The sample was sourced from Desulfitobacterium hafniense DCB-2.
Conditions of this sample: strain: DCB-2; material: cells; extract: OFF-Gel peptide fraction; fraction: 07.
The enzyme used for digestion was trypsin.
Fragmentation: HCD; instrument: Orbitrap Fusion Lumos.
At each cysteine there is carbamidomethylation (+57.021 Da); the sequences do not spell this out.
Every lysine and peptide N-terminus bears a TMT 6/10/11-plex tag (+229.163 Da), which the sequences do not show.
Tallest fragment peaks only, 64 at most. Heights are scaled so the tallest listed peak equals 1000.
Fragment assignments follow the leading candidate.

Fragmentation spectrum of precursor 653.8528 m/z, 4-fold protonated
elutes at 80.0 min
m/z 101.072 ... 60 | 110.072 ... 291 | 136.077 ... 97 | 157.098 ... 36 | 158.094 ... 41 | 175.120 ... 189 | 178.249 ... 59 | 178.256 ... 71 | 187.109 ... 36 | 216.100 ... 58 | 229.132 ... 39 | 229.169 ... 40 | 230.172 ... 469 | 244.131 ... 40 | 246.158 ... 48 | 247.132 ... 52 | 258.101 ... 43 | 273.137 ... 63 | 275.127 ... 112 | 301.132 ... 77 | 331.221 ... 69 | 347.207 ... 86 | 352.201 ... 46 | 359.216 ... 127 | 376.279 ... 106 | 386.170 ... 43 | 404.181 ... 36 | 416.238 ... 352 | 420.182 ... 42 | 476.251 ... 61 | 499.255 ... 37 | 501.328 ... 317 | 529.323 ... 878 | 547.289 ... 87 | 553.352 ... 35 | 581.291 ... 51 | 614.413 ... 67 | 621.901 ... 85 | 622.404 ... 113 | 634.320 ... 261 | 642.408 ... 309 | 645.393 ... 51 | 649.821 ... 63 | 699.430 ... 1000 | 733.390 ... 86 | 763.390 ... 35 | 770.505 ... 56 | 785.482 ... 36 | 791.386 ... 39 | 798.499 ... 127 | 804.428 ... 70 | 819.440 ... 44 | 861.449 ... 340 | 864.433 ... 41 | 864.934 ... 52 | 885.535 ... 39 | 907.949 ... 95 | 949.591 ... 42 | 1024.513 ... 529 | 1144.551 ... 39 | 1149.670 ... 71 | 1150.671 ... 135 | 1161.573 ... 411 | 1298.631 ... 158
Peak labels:
y1	175.120
y2	246.158
y3	347.207
y4	476.251
y5	547.289
y6	634.320
y7	733.390
y8	804.428
y9	861.449
y10	1024.513
y11	1161.573
y11^2	581.291
y12	1298.631
y12^2	649.821
y16^2	864.433
y17^2	907.949
b1	359.216
b2	416.238
b3	529.323
b4	642.408
b5	699.430
b6	798.499
b7	885.535
y1-17	158.094
y2-17	229.132
y11-17	1144.551
a1	331.221
a3	501.328
a4	614.413
a6	770.505
GV internal	157.098
VS internal	187.109
SQ internal	216.100
GVS internal	244.131
HH-28 internal	247.132
HY-28 internal	273.137
HH internal	275.127
HY internal	301.132
TLH internal	352.201
SSQT internal	404.181
immonium Q	101.072
immonium H	110.072
immonium Y	136.077
intact tag	230.172
y16^2 13C	864.934
Peptide call: EGLLGVSSQTLHHYGAVSAETAR
Est. probability: 99%
Mods: only the fixed ones
Precursor error: +10.1 ppm
Cleavages seen: 19 of 22
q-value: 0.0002
Source protein: Putative competence-damage inducible protein (cinA, B8G081)
Protein's organism: Desulfitobacterium hafniense
Order not fixed by the main ion series: S8-L11